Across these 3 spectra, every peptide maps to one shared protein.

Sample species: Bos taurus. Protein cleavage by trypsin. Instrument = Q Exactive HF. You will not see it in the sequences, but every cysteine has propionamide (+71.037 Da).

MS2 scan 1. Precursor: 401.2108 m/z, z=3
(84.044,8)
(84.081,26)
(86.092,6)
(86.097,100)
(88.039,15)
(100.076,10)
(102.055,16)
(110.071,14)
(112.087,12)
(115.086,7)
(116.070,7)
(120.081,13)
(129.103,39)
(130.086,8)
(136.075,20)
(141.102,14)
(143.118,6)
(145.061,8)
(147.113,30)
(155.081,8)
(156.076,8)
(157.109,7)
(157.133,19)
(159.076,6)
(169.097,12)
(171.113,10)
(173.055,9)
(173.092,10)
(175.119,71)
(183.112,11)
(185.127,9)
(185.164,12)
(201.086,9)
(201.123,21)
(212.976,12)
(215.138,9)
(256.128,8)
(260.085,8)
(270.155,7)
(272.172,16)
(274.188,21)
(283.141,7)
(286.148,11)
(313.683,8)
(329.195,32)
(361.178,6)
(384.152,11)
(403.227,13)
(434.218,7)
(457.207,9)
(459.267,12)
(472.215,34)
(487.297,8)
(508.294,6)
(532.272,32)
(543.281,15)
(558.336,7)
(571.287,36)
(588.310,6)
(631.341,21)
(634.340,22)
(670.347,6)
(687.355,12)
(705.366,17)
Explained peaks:
* 175.119 = y(1)+ +R
* 274.188 = y(2)+ +V
* 403.227 = y(3)+ +E
* 532.272 = y(4)+ +E
* 631.341 = y(5)+ +V
* 472.215 = b(4)+
* 571.287 = b(5)+ +V
* 286.148 = b(5)++
* 670.347 = b(6)+ +V
* 157.109 = y(1)-H2O+
* 384.152 = b(3)-NH3+
* 84.044 = E-H2O immonium
* 88.039 = D immonium
* 102.055 = E immonium
* 112.087 = R-NH3 immonium
Best candidate: RDEAVVEEVR
Certainty: firm

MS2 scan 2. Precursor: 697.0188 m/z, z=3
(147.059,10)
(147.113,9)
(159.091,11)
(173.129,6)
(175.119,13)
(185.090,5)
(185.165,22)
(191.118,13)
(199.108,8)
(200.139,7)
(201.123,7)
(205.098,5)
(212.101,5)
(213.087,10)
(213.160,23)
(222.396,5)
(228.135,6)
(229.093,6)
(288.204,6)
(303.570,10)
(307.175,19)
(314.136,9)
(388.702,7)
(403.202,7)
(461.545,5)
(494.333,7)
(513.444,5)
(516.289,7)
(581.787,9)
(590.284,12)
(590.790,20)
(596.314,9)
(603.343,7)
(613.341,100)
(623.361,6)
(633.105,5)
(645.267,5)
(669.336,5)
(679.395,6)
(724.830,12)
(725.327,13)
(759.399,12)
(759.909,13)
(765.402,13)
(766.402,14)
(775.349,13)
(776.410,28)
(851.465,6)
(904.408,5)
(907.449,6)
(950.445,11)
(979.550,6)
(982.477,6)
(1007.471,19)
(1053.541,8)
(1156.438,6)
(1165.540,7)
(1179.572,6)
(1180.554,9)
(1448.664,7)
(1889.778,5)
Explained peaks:
* 175.119 = y(1)+ +R
* 403.202 = y(3)+ +NN
* 516.289 = y(4)+ +L
* 613.341 = y(5)+ +P
* 307.175 = y(5)++
* 776.410 = y(6)+ +Y
* 388.702 = y(6)++
* 950.445 = y(7)+ +C
* 1007.471 = y(8)+ +G
* 1448.664 = y(12)+
* 724.830 = y(12)++
* 213.160 = b(2)+ +VL
* 596.314 = y(5)-NH3+
* 494.333 = b(5)-H2O+
* 185.165 = a(2)+
* 173.129 = internal-LS-CO
* 199.108 = internal-PT
* 200.139 = internal-LN-CO
* 201.123 = internal-LS
* 228.135 = internal-LN
* 229.093 = internal-NN
* 314.136 = internal-PTD
* 725.327 = y(12)++ 13C
Best candidate: VLLSVEPTDQGCYPLNNR
Certainty: firm

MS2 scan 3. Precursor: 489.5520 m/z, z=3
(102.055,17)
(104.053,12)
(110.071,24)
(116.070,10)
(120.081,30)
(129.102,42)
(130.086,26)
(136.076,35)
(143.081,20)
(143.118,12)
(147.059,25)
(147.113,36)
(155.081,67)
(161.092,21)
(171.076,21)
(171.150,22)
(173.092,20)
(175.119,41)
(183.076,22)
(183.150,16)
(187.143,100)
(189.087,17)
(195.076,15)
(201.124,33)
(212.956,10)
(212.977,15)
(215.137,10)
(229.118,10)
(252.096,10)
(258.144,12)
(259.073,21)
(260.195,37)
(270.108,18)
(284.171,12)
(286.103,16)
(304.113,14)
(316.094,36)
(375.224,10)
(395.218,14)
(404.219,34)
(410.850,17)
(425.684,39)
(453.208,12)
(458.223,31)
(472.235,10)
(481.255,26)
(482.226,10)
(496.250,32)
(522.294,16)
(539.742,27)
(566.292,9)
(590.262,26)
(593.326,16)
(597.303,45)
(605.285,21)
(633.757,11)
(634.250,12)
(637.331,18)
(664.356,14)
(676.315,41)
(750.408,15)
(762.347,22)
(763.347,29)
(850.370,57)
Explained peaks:
* 147.113 = y(1)+ +K
* 284.171 = y(2)+ +H
* 458.223 = y(3)+ +C
* 605.285 = y(4)+ +F
* 676.315 = y(5)+ +A
* 850.370 = y(6)+ +C
* 425.684 = y(6)++
* 482.226 = y(7)++ +I
* 539.742 = y(8)++ +D
* 590.262 = y(9)++ +T
* 129.102 = y(1)-H2O+
* 130.086 = y(1)-NH3+
* 183.076 = b(2)-H2O+
* 270.108 = b(3)-H2O+
* 102.055 = a(1)+
* 173.092 = a(2)+
* 286.103 = internal-STD-H2O
* 304.113 = internal-STD
* 110.071 = H immonium
* 120.081 = F immonium
Best candidate: EASTDICAFCHK
Certainty: firm

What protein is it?
Filamin-binding LIM protein 1 (FBLIM1, Q1JQB5).

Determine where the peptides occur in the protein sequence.
RDEAVVEEVR (22-31), EASTDICAFCHK (182-193), VLLSVEPTDQGCYPLNNR (345-362).

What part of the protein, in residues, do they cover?
In residues: 40 of 378, or 11%.